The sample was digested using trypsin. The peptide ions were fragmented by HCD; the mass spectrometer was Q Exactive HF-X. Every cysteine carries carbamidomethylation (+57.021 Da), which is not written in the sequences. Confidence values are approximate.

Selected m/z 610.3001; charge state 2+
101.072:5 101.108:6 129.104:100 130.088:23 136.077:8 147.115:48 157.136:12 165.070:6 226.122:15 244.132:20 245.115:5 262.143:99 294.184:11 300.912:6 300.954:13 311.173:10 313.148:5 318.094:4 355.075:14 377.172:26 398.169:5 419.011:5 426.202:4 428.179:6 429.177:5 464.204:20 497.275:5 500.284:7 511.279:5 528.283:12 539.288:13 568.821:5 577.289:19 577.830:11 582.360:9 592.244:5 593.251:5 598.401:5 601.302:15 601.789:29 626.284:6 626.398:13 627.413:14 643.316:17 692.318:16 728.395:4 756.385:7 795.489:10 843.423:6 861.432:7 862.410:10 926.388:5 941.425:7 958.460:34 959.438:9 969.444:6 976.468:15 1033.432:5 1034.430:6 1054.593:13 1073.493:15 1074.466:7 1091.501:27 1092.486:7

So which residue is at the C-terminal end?
It is lysine (K).

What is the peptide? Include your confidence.
KDNGIDLSN[Deamidated]DK
Certainty: secure
Next best: n/a

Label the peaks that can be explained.
a1	101.11
y1-18	129.10
y1-17	130.09
y1	147.12
b2-18	226.12
b2	244.13
y2-17	245.12
y2	262.14
int SN[Deamidated]D	318.09
y3	377.17
b4-17	398.17
y4	464.20
b5	528.28
y5	577.29
precursor-18^2+	601.30
precursor-17^2+	601.79
b6-17	626.28
b6	643.32
y6	692.32
b8	843.42
b9-17	941.43
b9	958.46
y9-17	959.44
y9	976.47
b10	1073.49
y10-17	1074.47
y10	1091.50

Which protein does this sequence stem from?
Chaperone protein DnaK (dnaK, A0A7Z8G4H6, Carnobacterium divergens), residues 217 to 227.

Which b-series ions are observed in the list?
b2, b5, b6, b8, b9 and b10.

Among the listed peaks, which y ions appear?
y1, y2, y3, y4, y5, y6, y9 and y10.